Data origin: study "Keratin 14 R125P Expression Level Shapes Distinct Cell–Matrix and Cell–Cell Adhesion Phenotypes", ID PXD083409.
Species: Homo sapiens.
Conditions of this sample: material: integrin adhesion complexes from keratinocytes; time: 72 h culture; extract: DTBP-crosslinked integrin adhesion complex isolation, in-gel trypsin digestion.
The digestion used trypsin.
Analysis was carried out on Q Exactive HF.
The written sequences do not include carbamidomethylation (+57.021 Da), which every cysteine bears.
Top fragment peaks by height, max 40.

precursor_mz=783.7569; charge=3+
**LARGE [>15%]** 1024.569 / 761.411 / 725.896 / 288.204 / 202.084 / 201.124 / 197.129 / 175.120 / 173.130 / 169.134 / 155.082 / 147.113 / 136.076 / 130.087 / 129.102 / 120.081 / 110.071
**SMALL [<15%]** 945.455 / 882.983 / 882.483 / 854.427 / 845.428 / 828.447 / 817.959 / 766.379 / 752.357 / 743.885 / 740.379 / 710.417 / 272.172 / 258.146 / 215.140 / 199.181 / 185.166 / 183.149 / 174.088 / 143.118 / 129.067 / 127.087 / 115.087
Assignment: NIHVNHIPVPVTEALEVQGPVS, probability 0.50
Measured neutral mass: 2348.249 Da
Annotation:
* 828.447 = b7
* 1024.569 = b9
* 725.896 = b13 2+
* 761.411 = b14 2+
* 817.959 = b15 2+
* 882.483 = b16 2+
* 110.071 = immonium H
* 882.983 = b16 2+ isotope